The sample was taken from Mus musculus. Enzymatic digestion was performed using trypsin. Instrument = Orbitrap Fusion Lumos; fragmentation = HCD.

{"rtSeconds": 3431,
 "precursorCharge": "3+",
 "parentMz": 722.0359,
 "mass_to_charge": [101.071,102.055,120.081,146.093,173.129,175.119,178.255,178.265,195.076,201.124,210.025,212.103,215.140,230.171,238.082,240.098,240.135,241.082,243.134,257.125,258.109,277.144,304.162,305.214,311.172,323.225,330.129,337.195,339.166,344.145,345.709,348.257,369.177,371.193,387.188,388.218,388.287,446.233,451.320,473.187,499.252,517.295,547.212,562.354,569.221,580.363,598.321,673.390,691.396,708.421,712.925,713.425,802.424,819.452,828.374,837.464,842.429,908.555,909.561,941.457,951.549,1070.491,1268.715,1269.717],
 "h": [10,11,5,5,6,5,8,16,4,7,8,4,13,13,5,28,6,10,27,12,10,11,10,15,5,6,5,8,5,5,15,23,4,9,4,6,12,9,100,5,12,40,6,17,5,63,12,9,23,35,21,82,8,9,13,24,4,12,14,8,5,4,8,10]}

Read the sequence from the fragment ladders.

The precursor at m/z 722.0359 with charge 3+ has a neutral mass of 2163.086 Da.

y series | from C-terminus | start H2O + H+ (19.018):
y1 451.320: +432.302 = K(+304.21)
y2 580.363: +129.043 = E
y3 708.421: +128.058 = Q
y4 837.464: +129.043 = E
MH+ minus the last y ion: 1326.63 = residues not identified by this step

Reading the b ions from the N-terminus, with a proton (1.007) as the start:
b2 243.134: +242.127 = a gap (could be E + L/I, in either order)
b3 371.193: +128.059 = Q
b4 499.252: +128.059 = Q
b5 598.321: +99.069 = V
b7 828.374: +230.053 = a gap consistent with D + D
b8 941.457: +113.083 = L/I
b9 1070.491: +129.034 = E

Across the two ladders, b 1070.491 to the complement of y 837.464: 257.15 = a gap (could be R + T, in either order)

Putting the steps together: <gap 242.127>QQV<gap 230.053>LE<gap 257.15>EQEK[TMTpro]. This is not a full sequence. I and L are not distinguished.

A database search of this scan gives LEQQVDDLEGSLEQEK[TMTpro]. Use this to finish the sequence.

The gap of 242.127 is LE, calculated 242.127.
The gap of 230.053 is DD, calculated 230.054.
The gap of 257.15 is GSL, calculated 257.138.
Calculated mass 2163.087 Da; observed 2163.086 Da.

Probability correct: 0.99
Fragment ions:
  101.071 immonium Q
  102.055 immonium E
  173.129 internal-SL-28
  201.124 internal-SL
  215.140 a2
  240.098 internal-EQ-18
  243.134 b2
  257.125 internal-QQ
  258.109 internal-EQ
  305.214 intact tag
  330.129 internal-VDD
  344.145 internal-DDL
  345.709 y3-18^2
  371.193 b3
  387.188 internal-LEGS
  451.320 y1
  473.187 internal-DDLE
  499.252 b4
  562.354 y2-18
  580.363 y2
  598.321 b5
  691.396 y3-17
  708.421 y3
  819.452 y4-18
  828.374 b7
  837.464 y4
  941.457 b8
  1070.491 b9